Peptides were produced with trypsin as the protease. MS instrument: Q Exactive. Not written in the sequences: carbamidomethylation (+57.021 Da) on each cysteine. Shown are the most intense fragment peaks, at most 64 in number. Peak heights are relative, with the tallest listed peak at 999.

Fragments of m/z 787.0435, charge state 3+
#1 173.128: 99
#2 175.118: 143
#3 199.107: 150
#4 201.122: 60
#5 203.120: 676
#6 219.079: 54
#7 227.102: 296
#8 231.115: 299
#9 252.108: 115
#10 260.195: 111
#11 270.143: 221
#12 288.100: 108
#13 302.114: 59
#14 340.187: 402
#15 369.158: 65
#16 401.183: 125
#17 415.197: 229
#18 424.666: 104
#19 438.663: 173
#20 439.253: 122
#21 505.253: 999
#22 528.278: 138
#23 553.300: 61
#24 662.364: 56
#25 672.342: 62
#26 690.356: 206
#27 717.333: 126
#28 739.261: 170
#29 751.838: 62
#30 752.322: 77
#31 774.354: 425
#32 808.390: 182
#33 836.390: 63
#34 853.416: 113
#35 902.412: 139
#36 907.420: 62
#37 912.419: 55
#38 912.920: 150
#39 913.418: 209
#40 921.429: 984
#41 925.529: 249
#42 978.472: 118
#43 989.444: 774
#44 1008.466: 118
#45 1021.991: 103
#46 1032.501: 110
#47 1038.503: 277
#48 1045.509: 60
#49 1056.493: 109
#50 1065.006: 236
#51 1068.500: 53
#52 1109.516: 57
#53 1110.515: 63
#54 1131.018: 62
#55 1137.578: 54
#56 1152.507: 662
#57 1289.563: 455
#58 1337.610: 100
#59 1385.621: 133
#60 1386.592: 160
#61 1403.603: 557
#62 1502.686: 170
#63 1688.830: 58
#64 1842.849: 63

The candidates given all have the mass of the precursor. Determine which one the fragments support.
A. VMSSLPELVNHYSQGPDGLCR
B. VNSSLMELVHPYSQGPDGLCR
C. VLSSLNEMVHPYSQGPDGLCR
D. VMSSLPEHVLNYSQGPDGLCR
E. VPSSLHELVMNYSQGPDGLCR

The answer is A. The counts of b and y ions that match are 15 for A, 7 for B, 7 for C, 11 for D and 8 for E.

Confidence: very strong
Interpreted peaks: int SL-CO 173.13 | y1 175.12 | int PE-CO 199.11 | int SL 201.12 | a2 203.12 | int MS 219.08 | int PE 227.10 | b2 231.12 | int NH 252.11 | int LPE 340.19 | int PELV 439.25 | y4 505.25 | int PELVN 553.30 | int PELVNH 690.36 | y6 717.33 | y13(2+) 751.84 | y7 774.35 | y14(2+) 808.39 | y8 902.41 | y16-H2O(2+) 912.42 | y16-NH3(2+) 912.92 | y16-NH3(2+) isotope 913.42 | y16(2+) 921.43 | y9 989.44 | y19-NH3(2+) 1056.49 | y19(2+) 1065.01 | y10 1152.51 | y11 1289.56 | y12-NH3 1386.59 | y12 1403.60 | y13 1502.69